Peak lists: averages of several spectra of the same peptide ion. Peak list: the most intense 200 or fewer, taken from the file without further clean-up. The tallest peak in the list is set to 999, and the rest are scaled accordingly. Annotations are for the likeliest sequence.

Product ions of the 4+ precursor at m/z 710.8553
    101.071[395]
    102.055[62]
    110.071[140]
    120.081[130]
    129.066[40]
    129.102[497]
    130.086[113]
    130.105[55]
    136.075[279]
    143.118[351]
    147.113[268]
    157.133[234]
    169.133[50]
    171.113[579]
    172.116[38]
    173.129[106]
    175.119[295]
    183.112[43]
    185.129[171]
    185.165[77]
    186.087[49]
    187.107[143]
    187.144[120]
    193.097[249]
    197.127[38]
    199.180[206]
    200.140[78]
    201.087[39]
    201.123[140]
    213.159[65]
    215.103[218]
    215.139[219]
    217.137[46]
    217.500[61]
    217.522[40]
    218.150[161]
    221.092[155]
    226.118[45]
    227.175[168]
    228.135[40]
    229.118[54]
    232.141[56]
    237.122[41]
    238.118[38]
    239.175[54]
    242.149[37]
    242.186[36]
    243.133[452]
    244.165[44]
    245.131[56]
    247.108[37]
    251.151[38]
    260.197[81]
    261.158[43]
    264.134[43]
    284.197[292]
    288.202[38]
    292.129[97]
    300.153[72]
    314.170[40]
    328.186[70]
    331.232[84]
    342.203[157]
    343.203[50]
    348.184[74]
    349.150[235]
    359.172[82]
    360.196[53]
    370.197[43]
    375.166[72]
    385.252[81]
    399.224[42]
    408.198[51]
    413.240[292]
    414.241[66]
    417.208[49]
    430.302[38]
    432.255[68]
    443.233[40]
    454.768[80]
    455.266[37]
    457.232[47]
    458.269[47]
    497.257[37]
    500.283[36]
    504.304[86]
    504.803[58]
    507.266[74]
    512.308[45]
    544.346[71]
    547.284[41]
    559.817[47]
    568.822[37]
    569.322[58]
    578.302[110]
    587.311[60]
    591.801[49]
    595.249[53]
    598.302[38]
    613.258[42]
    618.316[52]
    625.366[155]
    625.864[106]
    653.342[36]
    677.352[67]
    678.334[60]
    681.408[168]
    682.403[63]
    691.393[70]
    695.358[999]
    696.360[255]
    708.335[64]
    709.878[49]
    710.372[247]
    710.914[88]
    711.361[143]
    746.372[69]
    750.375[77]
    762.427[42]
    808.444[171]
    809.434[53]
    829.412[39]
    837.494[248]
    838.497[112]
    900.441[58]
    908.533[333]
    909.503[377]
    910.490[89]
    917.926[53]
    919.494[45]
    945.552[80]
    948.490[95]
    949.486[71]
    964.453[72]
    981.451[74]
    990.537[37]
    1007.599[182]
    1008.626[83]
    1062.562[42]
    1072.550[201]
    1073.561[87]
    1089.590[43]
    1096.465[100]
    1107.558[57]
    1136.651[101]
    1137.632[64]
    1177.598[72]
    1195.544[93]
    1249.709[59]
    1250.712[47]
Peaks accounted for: 175.119 -> y1; 136.075 -> imm(Y); 110.071 -> imm(H); 1096.465 -> y9; 1195.544 -> y10; 750.375 -> y6; 981.451 -> y8; 102.055 -> imm(E); 587.311 -> y5; 251.151 -> b2; 500.283 -> y4
Assignment: IHSEEDERPIGRLLVDAC(cam)YSPVER
Confidence: 0.90
Modified residues: carbamidomethylation on C18
Share of listed intensity explained: 8%
Protein match: DNA-directed RNA polymerase subunit alpha (rpoA, P0A7Z4)
Location: 159-182
Organism: Escherichia coli
Order not fixed by the main ion series: I1-H2, S3-L14, A17-C18, P21-E23

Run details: Sample: Escherichia coli. Tandem mass spectra were obtained by HCD.